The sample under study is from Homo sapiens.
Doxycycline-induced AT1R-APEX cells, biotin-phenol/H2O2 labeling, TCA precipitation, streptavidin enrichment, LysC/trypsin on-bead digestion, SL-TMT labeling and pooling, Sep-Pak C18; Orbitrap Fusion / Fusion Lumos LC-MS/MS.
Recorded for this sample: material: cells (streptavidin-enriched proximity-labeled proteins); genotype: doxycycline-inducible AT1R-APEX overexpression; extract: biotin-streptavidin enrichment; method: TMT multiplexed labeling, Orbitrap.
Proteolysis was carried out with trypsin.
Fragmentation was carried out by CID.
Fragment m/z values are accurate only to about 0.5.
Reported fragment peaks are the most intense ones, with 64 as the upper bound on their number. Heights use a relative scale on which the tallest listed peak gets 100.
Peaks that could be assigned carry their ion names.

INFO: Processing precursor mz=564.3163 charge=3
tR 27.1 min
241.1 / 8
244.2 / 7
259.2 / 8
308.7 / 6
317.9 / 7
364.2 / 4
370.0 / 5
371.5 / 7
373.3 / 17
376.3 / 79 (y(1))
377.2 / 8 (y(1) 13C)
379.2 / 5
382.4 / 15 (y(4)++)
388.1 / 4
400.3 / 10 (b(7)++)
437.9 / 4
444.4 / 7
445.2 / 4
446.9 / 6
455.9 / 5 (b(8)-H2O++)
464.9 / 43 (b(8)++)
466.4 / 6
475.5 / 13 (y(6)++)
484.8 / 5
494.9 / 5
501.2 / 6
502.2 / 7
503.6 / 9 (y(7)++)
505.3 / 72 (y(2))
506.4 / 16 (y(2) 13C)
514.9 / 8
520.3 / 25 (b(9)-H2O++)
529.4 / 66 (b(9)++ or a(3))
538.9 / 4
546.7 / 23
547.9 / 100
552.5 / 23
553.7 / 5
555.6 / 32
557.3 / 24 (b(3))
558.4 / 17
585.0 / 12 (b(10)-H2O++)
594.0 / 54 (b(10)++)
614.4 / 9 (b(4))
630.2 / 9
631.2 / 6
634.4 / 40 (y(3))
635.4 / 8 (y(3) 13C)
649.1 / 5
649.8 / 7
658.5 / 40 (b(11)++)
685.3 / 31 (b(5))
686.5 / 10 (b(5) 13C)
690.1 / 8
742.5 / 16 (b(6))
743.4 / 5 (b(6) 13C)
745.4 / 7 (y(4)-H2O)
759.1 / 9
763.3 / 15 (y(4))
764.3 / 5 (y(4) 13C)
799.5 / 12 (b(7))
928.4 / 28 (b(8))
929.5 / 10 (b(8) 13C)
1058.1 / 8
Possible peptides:
- (+229.16)-TLLGAGGEEEEK(+229.16): 99%
Modified residues: a TMT 6/10/11-plex tag on the N-terminus and a TMT 6/10/11-plex tag on K12
Elemental formula: C67[13C]8H125N15[15N]2O26
Calculated monoisotopic mass: 1689.9191 Da
Precursor mass error: +4.7 ppm
Matched intensity: 64%
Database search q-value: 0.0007
Neutral mass: 1689.927 Da
Peptide ends: one end was not made by the enzyme
Residues whose order the peaks leave open: T1-L3